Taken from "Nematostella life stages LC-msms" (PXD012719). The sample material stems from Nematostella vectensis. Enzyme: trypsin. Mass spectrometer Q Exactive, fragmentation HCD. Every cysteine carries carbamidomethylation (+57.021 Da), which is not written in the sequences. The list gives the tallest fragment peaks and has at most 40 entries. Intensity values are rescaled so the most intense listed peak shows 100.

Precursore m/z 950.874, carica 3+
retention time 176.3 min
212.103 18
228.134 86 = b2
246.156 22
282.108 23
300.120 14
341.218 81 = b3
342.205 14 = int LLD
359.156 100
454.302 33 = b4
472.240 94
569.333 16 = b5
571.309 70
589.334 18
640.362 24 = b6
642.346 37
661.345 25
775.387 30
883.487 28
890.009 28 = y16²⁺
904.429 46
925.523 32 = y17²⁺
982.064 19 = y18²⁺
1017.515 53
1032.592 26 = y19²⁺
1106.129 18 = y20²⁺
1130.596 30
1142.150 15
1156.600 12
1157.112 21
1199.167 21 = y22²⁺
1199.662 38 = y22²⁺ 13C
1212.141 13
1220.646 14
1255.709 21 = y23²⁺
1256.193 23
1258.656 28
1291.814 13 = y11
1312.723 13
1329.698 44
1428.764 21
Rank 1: [Carbamyl]-AILLDAFTIAGSDEVTFILKKMAVLK (35%)